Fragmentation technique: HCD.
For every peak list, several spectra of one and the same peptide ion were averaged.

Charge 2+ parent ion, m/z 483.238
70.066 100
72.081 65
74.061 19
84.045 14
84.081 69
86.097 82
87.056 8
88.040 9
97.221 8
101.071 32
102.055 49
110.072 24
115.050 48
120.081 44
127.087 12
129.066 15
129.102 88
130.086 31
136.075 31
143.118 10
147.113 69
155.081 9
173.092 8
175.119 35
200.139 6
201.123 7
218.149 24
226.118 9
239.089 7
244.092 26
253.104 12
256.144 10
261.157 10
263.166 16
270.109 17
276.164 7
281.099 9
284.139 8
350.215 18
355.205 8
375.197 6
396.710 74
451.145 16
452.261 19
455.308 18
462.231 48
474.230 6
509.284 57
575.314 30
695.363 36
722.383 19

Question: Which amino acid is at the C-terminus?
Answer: Lysine, symbol K.

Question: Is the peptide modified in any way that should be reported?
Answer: No.

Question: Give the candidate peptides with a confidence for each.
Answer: GGEFLSNNK (confidence 99%)

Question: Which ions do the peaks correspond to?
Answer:
  129.102 y1-H2O
  86.097 imm L/I
  147.113 y1
  84.081 imm K-NH3
  102.055 imm E
  115.050 b2
  462.231 y4
  120.081 imm F
  130.086 y1-NH3
  575.314 y5
  244.092 b3
  722.383 y6
  84.045 imm E-H2O
  261.157 y2
  87.056 a2
  375.197 y3
  474.230 p-H2O++

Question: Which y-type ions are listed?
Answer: y1, y2, y3, y4, y5 and y6.

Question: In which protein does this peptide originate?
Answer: Putative lipopolysaccharide heptosyltransferase 4 (waaU, P27242), residues 80 to 88.